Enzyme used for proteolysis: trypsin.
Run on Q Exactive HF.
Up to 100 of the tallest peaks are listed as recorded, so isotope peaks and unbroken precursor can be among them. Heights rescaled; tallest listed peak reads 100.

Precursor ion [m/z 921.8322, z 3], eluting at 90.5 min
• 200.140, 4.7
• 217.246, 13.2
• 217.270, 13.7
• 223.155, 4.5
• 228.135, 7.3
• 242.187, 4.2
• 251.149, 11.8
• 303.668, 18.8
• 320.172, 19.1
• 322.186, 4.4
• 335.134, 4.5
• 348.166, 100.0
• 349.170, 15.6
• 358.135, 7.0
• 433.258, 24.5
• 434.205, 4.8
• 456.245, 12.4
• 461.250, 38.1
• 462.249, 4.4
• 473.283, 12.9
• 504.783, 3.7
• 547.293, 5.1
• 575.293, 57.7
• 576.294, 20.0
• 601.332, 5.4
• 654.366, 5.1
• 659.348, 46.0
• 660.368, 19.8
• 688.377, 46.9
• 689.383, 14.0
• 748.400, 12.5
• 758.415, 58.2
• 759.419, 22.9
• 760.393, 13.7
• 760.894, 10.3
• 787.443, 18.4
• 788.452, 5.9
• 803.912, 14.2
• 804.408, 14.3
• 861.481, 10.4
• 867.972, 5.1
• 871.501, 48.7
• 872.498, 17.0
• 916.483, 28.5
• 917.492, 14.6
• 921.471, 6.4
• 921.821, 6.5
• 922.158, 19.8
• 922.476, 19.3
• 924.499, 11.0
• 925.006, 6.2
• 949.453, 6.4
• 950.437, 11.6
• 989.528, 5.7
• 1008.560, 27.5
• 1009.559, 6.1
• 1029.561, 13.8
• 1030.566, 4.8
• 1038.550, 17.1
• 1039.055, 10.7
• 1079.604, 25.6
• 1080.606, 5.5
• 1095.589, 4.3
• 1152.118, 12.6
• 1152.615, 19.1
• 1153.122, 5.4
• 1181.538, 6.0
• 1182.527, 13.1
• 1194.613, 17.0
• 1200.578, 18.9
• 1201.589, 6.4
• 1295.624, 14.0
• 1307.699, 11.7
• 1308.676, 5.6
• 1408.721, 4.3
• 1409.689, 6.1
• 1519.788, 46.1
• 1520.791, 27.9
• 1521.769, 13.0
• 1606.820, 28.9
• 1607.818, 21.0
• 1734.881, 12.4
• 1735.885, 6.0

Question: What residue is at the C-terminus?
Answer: Arginine, R.

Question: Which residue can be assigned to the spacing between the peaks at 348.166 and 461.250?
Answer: Taking the difference yields 113.084, in agreement with leucine or isoleucine (L/I), residue mass 113.084.

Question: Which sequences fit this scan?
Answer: (pyro)-QVHINIVEIKSPDLDAHLVGENIAR (very high)

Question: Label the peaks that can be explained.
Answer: y4 at 473.283, y6 at 659.348, y7 at 758.415, y8 at 871.501, y9 at 1008.560, y9 2+ at 504.783, y10 at 1079.604, y11 at 1194.613, y12 at 1307.699, y12 2+ at 654.366, y14 at 1519.788, y14 2+ at 760.393, y15 at 1606.820, y15 2+ at 803.912, y16 2+ at 867.972, y17 2+ at 924.499, y19 2+ at 1038.550, y21 2+ at 1152.118, b3 at 348.166, b4 at 461.250, b5 at 575.293, b6 at 688.377, b7 at 787.443, b8 at 916.483, b9 at 1029.561, a3 at 320.172, a4 at 433.258, int(IN-CO) at 200.140, int(HI-CO) at 223.155, int(IN) at 228.135, int(IK) at 242.187, int(HI) at 251.149, int(AHL) at 322.186, int(NIVE) at 456.245, b3 isotope at 349.170, b4 isotope at 462.249, b5 isotope at 576.294, b6 isotope at 689.383, y7 isotope at 759.419, y14 2+ isotope at 760.894, b7 isotope at 788.452, y15 2+ isotope at 804.408, y8 isotope at 872.498, b8 isotope at 917.492, y17 2+ isotope at 925.006, y9 isotope at 1009.559, b9 isotope at 1030.566, y19 2+ isotope at 1039.055, y10 isotope at 1080.606, y21 2+ isotope at 1152.615, y21 2+ 2nd isotope at 1153.122, y14 isotope at 1520.791, y15 isotope at 1607.818

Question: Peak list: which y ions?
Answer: y4, y6, y7, y8, y9, y10, y11, y12, y14, y15, y16, y17, y19 and y21.

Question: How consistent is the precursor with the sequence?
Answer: Calculated m/z 921.8311 implies an error of +1.2 ppm.